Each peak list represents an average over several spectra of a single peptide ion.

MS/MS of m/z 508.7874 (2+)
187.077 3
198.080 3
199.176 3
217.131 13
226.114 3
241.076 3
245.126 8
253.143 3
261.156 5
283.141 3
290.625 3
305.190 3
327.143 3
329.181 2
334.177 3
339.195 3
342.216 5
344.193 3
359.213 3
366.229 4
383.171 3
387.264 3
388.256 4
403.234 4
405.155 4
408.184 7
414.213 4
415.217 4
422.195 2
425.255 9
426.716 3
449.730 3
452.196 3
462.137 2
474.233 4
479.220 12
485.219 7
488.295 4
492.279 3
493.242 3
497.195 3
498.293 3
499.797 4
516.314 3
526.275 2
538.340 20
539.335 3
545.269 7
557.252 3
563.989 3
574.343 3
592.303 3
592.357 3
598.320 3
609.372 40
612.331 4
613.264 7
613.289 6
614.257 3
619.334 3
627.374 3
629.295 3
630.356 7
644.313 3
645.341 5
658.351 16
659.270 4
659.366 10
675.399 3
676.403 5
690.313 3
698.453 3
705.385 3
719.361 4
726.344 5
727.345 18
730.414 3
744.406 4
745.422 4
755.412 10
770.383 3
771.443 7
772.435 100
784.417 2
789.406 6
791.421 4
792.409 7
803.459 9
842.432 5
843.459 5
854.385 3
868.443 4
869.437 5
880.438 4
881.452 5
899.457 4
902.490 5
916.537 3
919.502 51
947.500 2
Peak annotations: 425.255 y3; 538.340 y4; 609.372 y5; 305.190 y5^2+; 772.435 y6; 919.502 y7; 245.126 b2; 408.184 b3; 479.220 b4; 592.303 b5; 705.385 b6; 842.432 b7; 261.156 y4-17^2+; 755.412 y6-17; 217.131 a2; 539.335 y4 isotope
Likeliest peptide: PFYAILHR (near certain)
Mods: none
Elemental formula: C50H73N13O10
Explained intensity: 45%
Bonds covered: 7 of 7
Order taken from the database: none

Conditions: The sample is from Zea mays. Precursors were fragmented using CID.